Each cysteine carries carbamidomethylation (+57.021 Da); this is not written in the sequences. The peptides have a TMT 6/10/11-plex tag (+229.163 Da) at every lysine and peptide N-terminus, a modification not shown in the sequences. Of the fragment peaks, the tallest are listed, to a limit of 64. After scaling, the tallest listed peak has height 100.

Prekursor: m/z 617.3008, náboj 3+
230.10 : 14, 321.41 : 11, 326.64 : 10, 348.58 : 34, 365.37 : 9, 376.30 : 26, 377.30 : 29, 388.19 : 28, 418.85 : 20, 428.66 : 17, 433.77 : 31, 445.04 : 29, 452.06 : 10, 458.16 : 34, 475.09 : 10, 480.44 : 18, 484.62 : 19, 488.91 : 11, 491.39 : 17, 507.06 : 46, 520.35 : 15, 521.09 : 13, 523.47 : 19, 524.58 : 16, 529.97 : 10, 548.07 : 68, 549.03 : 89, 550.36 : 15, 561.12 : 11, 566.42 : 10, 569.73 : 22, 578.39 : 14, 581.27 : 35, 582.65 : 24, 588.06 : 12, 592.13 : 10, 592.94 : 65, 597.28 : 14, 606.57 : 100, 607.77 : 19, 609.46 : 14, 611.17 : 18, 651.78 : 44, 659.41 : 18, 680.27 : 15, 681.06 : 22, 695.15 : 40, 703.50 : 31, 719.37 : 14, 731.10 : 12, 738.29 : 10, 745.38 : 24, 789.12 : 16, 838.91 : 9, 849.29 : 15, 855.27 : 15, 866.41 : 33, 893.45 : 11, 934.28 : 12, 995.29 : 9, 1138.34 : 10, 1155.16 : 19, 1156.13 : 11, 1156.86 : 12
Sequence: M[+15.9949]LDNFECFGDK
Probability: 99%
Alternatives: -
Theoretical neutral mass: 1848.8792 Da | Mass error: +0.7 ppm | Matched intensity: 24% | Backbone bonds with an ion: 8 of 10 | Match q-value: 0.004 | Protein match: Condensin complex subunit 1 (Ncapd2, Q8K2Z4) | Organism: Mus musculus
Peak identities:
y1	376.30
y3	548.07
y4	695.15
y5	855.27
y7^2	566.42
y9^2	681.06
b4	719.37
b5	866.41
b5^2	433.77
b6	995.29
b7^2	578.39
b8^2	651.78
b9^2	680.27

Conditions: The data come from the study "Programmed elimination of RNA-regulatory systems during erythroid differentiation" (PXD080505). The study covers Homo sapiens and Mus musculus. The sample: material: sorted blood reticulocytes; method: TMT multiplexed, SPS-MS3 with FAIMS; fraction: BPRP fraction 06. Proteins were digested with trypsin. Peptides were fragmented with CID. Expect fragment mass errors of up to 0.5 m/z.